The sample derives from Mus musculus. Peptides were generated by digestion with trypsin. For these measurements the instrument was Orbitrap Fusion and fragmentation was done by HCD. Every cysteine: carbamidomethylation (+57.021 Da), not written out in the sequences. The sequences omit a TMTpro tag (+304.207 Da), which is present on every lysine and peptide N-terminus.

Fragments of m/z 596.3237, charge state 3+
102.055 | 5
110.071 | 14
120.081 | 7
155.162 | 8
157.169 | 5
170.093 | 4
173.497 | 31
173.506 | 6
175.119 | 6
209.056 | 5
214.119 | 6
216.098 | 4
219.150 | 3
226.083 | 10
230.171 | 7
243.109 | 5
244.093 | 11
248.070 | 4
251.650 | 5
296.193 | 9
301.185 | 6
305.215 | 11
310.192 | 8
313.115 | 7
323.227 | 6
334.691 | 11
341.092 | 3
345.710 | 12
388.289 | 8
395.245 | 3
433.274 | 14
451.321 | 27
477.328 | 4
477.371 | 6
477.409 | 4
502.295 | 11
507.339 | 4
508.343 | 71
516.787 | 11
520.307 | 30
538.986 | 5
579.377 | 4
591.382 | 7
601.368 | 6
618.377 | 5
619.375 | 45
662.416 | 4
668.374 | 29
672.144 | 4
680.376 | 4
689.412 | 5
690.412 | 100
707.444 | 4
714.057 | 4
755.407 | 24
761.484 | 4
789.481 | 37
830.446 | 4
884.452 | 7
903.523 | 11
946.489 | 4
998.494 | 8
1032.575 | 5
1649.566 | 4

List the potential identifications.
QSVAVNESCGK
Est. probability: 0.99

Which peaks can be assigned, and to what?
* 690.412 = b4
* 508.343 = y2
* 619.375 = b3
* 789.481 = b5
* 520.307 = b2
* 668.374 = y3
* 451.321 = y1
* 755.407 = y4
* 433.274 = b1
* 903.523 = b6
* 502.295 = b2-H2O
* 305.215 = tag ion
* 334.691 = y3²⁺
* 244.093 = internal NE
* 226.083 = internal NE-H2O
* 998.494 = y6
* 884.452 = y5
* 591.382 = a3
* 214.119 = internal VN
* 601.368 = b3-H2O
* 1032.575 = b7
* 102.055 = Imm-E
* 662.416 = a4
* 216.098 = internal NE-CO
* 248.070 = internal SC
* 761.484 = a5

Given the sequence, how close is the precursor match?
A theoretical m/z of 596.3253 puts the error at -2.7 ppm.